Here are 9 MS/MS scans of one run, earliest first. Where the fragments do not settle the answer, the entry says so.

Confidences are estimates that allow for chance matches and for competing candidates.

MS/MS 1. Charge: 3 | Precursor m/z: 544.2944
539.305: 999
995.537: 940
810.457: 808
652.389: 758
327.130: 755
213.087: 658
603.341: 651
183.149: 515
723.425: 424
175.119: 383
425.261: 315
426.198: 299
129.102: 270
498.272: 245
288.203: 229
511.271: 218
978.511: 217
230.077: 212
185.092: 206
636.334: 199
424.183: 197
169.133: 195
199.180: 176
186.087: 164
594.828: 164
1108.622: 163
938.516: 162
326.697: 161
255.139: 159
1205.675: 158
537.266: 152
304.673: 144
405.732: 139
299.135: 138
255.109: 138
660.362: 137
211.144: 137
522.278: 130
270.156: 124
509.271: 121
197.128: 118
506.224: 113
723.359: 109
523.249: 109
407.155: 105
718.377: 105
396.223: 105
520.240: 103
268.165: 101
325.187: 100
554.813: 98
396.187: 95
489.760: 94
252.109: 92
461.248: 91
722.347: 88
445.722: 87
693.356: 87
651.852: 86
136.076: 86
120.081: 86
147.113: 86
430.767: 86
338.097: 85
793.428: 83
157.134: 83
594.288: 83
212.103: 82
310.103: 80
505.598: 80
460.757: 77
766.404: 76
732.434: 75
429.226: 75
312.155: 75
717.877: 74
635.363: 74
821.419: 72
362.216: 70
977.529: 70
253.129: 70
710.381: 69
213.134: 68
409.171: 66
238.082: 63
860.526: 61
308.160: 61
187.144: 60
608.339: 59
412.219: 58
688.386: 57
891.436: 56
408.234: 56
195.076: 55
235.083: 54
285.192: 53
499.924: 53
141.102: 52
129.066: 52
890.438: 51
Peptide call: not identified

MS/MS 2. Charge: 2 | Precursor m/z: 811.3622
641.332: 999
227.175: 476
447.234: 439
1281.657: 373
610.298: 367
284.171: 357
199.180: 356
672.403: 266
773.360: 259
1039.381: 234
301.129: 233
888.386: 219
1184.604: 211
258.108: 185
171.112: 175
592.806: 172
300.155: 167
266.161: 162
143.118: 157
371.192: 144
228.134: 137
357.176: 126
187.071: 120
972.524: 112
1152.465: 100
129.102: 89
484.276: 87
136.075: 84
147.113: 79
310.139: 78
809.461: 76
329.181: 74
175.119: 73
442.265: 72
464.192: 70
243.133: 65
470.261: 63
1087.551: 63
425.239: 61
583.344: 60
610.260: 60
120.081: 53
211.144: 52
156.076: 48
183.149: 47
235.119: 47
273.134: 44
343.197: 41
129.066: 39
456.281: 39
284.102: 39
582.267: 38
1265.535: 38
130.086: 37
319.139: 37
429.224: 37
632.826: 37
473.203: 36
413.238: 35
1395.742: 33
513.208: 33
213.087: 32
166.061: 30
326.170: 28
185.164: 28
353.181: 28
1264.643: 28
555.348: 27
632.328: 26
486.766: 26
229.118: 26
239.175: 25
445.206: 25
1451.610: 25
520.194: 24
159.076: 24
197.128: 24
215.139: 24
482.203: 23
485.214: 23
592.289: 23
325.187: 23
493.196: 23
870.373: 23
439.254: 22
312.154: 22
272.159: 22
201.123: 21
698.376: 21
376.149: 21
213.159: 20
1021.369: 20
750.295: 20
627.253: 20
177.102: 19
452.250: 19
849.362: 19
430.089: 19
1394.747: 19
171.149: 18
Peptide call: VAGELLC[+47.9847]DYYYHK, probability 90%
Precursor error: -1.9 ppm; Bonds covered: 11 of 12; Protein match: Nucleoside-diphosphate-sugar epimerase (SAMN05660923_00475, A0A1H2SM35); Protein's organism: Tepidimicrobium xylanilyticum
Ion assignments: 129.10 y(1)-H2O+; 130.09 y(1)-NH3+; 136.08 immonium Y; 143.12 a(2)+; 147.11 y(1)+; 171.11 b(2)+; 228.13 b(3)+; 258.11 int. AGE; 266.16 y(2)-H2O+; 284.17 y(2)+; 300.16 int. GEL; 329.18 a(4)+; 357.18 b(4)+; 371.19 int. AGEL; 413.24 int. GELL; 429.22 y(3)-H2O+; 430.09 int. C[+47.9847]DY; 442.27 a(5)+; 447.23 y(3)+; 452.25 b(5)-H2O+; 464.19 int. YYH; 470.26 b(5)+; 493.20 int. LLC[+47.9847]D; 520.19 y(7)++; 555.35 a(6)+; 583.34 b(6)+; 592.29 y(4)-H2O+; 610.30 y(4)+; 627.25 int. YYYH; 773.36 y(5)+; 849.36 b(8)+; 870.37 y(6)-H2O+; 888.39 y(6)+; 1021.37 y(7)-H2O+; 1039.38 y(7)+; 1152.47 y(8)+; 1451.61 y(11)+

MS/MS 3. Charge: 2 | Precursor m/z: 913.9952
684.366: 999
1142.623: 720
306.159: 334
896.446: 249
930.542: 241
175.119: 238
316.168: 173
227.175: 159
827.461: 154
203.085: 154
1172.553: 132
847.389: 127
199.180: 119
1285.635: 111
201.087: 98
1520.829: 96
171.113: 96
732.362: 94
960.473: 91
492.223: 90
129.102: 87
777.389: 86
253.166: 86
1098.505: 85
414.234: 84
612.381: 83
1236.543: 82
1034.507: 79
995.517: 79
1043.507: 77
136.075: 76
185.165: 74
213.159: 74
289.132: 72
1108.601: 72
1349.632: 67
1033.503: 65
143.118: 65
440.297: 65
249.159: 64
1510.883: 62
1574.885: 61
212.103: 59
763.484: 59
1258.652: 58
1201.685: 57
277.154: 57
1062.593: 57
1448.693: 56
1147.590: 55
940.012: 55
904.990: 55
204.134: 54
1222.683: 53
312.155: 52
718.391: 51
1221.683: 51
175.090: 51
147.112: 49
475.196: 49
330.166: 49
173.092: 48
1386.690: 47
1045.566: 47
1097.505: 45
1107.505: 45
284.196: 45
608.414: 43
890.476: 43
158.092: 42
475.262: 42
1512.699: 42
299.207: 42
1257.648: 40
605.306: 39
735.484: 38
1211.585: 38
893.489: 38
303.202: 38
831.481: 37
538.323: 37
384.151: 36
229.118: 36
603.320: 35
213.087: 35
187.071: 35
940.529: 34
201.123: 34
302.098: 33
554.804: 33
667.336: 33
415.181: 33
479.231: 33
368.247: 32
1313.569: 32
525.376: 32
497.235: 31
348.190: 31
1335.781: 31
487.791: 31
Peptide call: AVLREDPDVILIGEMR with an M+1 precursor, probability 99%
Bonds covered: 13 of 15
Ion assignments: 143.12 a(2)+; 158.09 y(1)-NH3+; 171.11 b(2)+; 175.12 y(1)+; 185.17 int. VL-CO; 187.07 int. GE; 199.18 int. IL-CO; 213.09 int. DP; 213.16 int. VL; 227.18 int. IL; 284.20 b(3)+; 289.13 y(2)-NH3+; 306.16 y(2)+; 312.16 int. PDV; 440.30 b(4)+; 475.20 y(4)-NH3+; 492.22 y(4)+; 538.32 int. PDVIL; 554.80 b(10)++; 605.31 y(5)+; 667.34 b(6)-NH3+; 684.37 b(6)+; 718.39 y(6)+; 831.48 y(7)+; 896.45 b(8)+; 930.54 y(8)+; 995.52 b(9)+; 1045.57 y(9)+; 1108.60 b(10)+; 1142.62 y(10)+; 1221.68 b(11)+; 1222.68 b(11)+ M+1; 1257.65 y(11)+; 1258.65 y(11)+ M+1; 1386.69 y(12)+; 1520.83 b(14)+

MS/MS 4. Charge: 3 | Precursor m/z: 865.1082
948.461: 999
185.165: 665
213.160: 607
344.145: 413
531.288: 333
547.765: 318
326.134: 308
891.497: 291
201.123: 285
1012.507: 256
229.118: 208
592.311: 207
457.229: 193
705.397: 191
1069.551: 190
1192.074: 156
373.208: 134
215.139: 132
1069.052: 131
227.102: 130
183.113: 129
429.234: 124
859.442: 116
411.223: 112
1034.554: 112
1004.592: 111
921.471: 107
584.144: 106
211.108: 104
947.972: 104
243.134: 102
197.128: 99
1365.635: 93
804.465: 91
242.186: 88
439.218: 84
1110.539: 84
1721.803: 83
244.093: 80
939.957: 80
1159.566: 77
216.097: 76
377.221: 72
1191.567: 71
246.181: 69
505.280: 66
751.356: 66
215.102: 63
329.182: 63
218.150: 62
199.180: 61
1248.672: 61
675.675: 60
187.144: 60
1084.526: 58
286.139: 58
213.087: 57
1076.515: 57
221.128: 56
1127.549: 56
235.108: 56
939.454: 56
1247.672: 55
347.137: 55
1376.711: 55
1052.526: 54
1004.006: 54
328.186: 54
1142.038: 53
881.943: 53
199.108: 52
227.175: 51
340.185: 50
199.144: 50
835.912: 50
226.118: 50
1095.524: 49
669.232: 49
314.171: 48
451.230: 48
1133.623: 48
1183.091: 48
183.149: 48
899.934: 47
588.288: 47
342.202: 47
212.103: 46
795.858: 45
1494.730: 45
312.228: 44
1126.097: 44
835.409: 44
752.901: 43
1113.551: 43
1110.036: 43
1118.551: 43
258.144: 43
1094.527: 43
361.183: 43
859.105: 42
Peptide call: EVDLLKPEISFLDERYDGIADR, probability 90%
Precursor error: -1.7 ppm; Bonds covered: 10 of 21; Protein match: Glycerophosphoryl diester phosphodiesterase, putative (COPRO5265_0267, B5Y787); Protein's organism: Coprothermobacter proteolyticus
Ion assignments: 201.12 a(2)+; 211.11 b(2)-H2O+; 229.12 b(2)+; 286.14 int. DGI; 326.13 b(3)-H2O+; 328.19 int. VDL; 340.19 int. PEI; 342.20 int. DLL; 344.15 b(3)+; 361.18 y(3)+; 429.23 a(4)+; 439.22 b(4)-H2O+; 457.23 b(4)+; 531.29 y(5)+; 547.77 y(9)++; 835.41 y(14)++; 835.91 y(14)++ M+1; 859.11 prec-H2O+++; 859.44 prec-H2O+++ M+1; 899.93 y(15)++; 939.45 y(16)-H2O++; 939.96 y(16)-H2O++ M+1; 948.46 y(16)++; 1012.51 y(17)++; 1069.05 y(18)++; 1069.55 y(18)++ M+1; 1076.52 y(9)-H2O+; 1094.53 y(9)+; 1095.52 y(9)+ M+1

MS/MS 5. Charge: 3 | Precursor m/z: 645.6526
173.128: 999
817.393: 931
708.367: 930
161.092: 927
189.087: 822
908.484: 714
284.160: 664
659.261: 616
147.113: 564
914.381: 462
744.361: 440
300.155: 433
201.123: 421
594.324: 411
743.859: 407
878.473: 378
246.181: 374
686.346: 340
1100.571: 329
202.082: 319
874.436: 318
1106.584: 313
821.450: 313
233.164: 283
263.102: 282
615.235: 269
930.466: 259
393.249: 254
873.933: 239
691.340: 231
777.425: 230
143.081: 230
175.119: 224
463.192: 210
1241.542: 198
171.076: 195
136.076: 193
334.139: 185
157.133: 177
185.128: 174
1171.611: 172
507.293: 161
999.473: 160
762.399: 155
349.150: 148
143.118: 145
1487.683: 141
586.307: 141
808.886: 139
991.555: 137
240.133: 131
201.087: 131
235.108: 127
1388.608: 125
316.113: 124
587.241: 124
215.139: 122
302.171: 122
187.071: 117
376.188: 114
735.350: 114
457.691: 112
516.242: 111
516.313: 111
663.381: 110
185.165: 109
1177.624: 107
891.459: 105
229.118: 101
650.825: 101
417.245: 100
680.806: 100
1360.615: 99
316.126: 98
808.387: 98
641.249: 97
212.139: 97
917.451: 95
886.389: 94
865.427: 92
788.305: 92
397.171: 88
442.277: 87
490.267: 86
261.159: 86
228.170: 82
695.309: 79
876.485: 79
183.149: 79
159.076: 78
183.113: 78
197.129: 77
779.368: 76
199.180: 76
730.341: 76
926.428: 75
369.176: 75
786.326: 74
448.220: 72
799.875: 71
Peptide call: none found

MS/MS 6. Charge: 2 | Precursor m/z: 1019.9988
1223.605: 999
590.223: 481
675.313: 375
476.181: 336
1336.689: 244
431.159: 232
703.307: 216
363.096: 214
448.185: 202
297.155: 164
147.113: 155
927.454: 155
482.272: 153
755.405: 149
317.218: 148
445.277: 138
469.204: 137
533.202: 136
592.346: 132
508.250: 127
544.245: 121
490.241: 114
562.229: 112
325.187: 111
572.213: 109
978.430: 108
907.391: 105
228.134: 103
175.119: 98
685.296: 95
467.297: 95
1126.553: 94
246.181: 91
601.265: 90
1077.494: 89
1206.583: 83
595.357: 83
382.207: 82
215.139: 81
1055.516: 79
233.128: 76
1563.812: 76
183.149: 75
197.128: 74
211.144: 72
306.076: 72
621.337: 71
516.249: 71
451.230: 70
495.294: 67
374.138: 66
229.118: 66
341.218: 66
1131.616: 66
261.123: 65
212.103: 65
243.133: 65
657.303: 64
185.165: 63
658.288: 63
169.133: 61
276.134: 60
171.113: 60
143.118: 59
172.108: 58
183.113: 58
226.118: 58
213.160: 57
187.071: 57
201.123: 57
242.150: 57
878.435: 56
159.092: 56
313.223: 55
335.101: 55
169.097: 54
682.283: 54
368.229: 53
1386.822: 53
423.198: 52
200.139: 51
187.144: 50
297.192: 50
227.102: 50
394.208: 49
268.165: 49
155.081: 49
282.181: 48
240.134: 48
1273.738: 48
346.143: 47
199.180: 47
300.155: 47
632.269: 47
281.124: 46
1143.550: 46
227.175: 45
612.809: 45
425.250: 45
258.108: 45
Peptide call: C[+47.9847]GPGLGGILPAQGDYFQAVK, probability 85% or something else, probability 15%
Precursor error: +0.0 ppm; Bonds covered: 16 of 19; Protein match: Pyruvate flavodoxin/ferredoxin oxidoreductase domain protein (Cthe_0866, A3DDS1); Protein's organism: Acetivibrio thermocellus
Ion assignments: 143.12 int. GL-CO; 147.11 y(1)+; 155.08 int. GP; 169.10 int. PA; 171.11 int. GL; 183.15 int. LP-CO; 199.18 int. IL-CO; 211.14 int. LP; 212.10 int. GPG; 227.18 int. IL; 228.13 int. GLG; 246.18 y(2)+; 268.17 int. PGL; 276.13 int. FQ; 282.18 int. LPA; 297.16 int. PAQ; 306.08 b(3)+; 317.22 y(3)+; 325.19 int. GPGL; 335.10 a(4)+; 341.22 int. LGGI; 363.10 b(4)+; 382.21 int. PGLGG; 445.28 y(4)+; 448.19 a(5)+; 469.20 int. PAQGD; 476.18 b(5)+; 495.29 int. PGLGGI; 533.20 b(6)+; 562.23 a(7)+; 572.21 b(7)-H2O+; 590.22 b(7)+; 592.35 y(5)+; 632.27 int. PAQGDY; 675.31 a(8)+; 685.30 b(8)-H2O+; 703.31 b(8)+; 755.41 y(6)+; 927.45 y(8)+; 1055.52 y(9)+; 1126.55 y(10)+; 1206.58 y(11)-NH3+; 1223.61 y(11)+; 1336.69 y(12)+; 1563.81 y(15)+

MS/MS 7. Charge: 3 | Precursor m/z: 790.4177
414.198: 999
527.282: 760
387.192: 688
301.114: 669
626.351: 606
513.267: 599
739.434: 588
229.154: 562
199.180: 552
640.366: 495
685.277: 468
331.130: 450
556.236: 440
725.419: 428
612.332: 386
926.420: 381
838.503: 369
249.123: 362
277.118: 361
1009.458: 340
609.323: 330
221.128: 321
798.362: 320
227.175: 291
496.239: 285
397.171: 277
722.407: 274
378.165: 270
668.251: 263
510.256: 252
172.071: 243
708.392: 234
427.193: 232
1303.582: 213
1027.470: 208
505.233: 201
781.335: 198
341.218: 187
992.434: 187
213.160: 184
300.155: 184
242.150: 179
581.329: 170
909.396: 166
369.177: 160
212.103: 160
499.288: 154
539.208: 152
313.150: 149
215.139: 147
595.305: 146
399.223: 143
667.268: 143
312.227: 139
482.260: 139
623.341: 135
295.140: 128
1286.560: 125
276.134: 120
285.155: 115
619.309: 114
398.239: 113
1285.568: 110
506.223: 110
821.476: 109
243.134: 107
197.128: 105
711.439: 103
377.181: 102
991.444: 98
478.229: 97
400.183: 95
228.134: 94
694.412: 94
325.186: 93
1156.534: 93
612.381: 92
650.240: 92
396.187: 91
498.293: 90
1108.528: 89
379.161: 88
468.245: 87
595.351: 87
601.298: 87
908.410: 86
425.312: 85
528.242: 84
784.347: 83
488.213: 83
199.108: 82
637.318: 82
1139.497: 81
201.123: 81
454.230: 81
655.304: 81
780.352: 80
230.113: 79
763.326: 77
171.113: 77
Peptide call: IINGEIVVPTNNEELQTFQLP with an M+1 precursor, probability 75% or IINGEIVVPTNN[+0.9840]EELQTFQLP, probability 5% or IINGEIVVPTN[+0.9840]NEELQTFQLP, probability 5% or something else, probability 15%
A deamidated peptide is hard to tell from a heavier isotope of the unmodified one.
Protein match: Basic membrane protein family protein (COPRO5265_0859, B5Y8V0); Protein's organism: Coprothermobacter proteolyticus
Ion assignments under the best match: 199.18 a(2)+; 227.18 b(2)+; 229.15 y(2)+; 285.16 int. ING; 295.14 int. PTN-H2O; 300.16 int. GEI; 301.11 int. NGE; 312.23 int. IVV; 313.15 int. PTN; 341.22 b(3)+; 377.18 int. QTF; 398.24 b(4)+; 399.22 int. GEIV; 414.20 int. INGE; 427.19 int. PTNN; 499.29 a(5)+; 510.26 b(5)-NH3+; 527.28 b(5)+; 556.24 int. PTNNE; 623.34 b(6)-NH3+; 640.37 b(6)+; 685.28 int. PTNNEE; 711.44 a(7)+; 722.41 b(7)-NH3+; 739.43 b(7)+; 821.48 b(8)-NH3+; 838.50 b(8)+

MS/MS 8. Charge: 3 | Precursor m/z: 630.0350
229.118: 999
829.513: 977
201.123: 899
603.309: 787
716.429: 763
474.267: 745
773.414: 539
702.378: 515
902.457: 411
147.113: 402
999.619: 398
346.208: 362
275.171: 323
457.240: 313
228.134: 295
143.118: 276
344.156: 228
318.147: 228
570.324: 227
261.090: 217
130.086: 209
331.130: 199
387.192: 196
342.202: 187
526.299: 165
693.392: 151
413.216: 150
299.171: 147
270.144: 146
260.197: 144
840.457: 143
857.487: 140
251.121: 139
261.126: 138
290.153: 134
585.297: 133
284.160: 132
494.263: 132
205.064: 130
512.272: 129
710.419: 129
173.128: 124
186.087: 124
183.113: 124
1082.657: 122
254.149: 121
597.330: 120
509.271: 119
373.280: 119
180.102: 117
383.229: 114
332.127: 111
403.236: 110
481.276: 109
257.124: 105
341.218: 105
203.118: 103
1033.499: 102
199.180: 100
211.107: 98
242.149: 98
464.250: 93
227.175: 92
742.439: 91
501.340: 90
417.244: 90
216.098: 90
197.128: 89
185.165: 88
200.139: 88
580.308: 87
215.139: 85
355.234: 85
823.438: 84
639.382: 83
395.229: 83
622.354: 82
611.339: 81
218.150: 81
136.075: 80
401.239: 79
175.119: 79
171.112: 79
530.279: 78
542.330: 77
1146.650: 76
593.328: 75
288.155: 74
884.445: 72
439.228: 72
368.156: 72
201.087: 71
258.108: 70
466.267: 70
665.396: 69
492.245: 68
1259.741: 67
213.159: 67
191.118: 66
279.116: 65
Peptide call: VQ[+0.9840]LSTVLM[+15.9949]GIISQQLIK, probability 95%
Precursor error: +4.3 ppm; Bonds covered: 12 of 16; Protein match: Twitching motility protein (Cthe_1106, A3DEF9); Protein's organism: Acetivibrio thermocellus
Ion assignments: 130.09 y(1)-NH3+; 147.11 y(1)+; 201.12 a(2)+; 211.11 b(2)-H2O+; 229.12 b(2)+; 260.20 y(2)+; 270.14 int. STV-H2O; 288.16 int. STV; 318.15 int. LM[+15.9949]G; 342.20 b(3)+; 344.16 int. SQQ; 355.23 int. QLI; 373.28 y(3)+; 401.24 int. LSTV; 457.24 int. ISQQ; 501.34 y(4)+; 512.27 b(5)-H2O+; 530.28 b(5)+; 611.34 b(6)-H2O+; 716.43 y(6)+; 742.44 b(7)+; 829.51 y(7)+; 999.62 y(9)+; 1082.66 y(10)-CH4SO+; 1146.65 y(10)+; 1259.74 y(11)+

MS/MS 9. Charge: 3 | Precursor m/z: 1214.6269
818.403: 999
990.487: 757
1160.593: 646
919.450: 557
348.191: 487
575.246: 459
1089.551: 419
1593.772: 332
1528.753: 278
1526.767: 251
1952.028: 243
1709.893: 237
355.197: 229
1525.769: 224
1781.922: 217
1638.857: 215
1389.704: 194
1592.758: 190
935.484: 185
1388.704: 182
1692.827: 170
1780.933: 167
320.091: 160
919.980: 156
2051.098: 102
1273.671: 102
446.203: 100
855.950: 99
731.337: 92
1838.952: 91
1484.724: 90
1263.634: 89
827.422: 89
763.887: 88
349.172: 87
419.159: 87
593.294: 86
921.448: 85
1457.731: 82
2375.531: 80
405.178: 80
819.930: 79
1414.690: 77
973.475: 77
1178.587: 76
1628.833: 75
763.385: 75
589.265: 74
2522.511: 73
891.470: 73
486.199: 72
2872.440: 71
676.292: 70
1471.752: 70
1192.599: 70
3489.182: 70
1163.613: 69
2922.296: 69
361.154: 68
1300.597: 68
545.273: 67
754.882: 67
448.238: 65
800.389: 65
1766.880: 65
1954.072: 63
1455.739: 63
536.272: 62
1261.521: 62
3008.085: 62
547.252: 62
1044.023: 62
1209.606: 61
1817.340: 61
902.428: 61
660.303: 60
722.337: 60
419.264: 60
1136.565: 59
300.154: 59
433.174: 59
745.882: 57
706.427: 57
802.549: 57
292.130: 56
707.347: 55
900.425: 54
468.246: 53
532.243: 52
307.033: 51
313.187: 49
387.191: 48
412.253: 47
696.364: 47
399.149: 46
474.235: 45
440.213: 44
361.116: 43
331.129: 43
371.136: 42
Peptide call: LAYVGDGN[+0.9840]NVAHSLLLAAGLVGM[+15.9949]DIAVATPQGYEPK, probability 45% or LAYVGDGNN[+0.9840]VAHSLLLAAGLVGM[+15.9949]DIAVATPQGYEPK, probability 35% or something else, probability 20%
Too few site-determining ions to place the modification firmly.
Ion assignments under the best match: 300.15 int. DIA; 313.19 int. LAAG; 320.09 int. GM[+15.9949]D; 348.19 b(3)+; 355.20 y(3)-H2O+; 419.16 int. VGM[+15.9949]D; 433.17 int. GM[+15.9949]DI; 446.20 int. PQGY; 536.27 y(4)+; 545.27 y(10)++; 575.25 int. PQGYE; 593.29 y(5)+; 754.88 b(15)-NH3++; 763.39 b(15)++; 763.89 b(15)++ M+1; 800.39 y(7)-H2O+; 818.40 y(7)+; 819.93 b(16)++; 902.43 y(8)-NH3+; 919.45 y(8)+; 973.48 y(9)-NH3+; 990.49 y(9)+; 1089.55 y(10)+; 1160.59 y(11)+; 1163.61 y(23)-NH3++; 1273.67 y(12)+; 1388.70 y(13)+; 1389.70 y(13)+ M+1; 1525.77 b(15)+; 1526.77 b(15)+ M+1; 1528.75 y(15)-CH4SO+; 1592.76 y(15)+; 1593.77 y(15)+ M+1; 1638.86 b(16)+; 1709.89 b(17)+; 1780.93 b(18)+; 1781.92 b(18)+ M+1

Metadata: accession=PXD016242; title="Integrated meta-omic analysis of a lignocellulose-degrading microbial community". A cellulose-degrading, methane-producing microbial consortium (SEM1b) enriched from a biogas reactor was grown on spruce cellulose and sampled over its life cycle at eight time points in triplicate flasks. Metaproteomics, with metatranscriptomics and metabolomics, was used to estimate absolute protein and RNA levels and protein-to-RNA ratios per population over time. Sample conditions: organism: SEM1b microbial consortium (Ruminiclostridium thermocellum, Coprothermobacter proteolyticus, Methanothermobacter thermautotrophicus and others); material: cells from culture; medium: spruce cellulose medium; time: 13 h. Protease: trypsin. Precursors were fragmented using HCD; instrument: Q Exactive.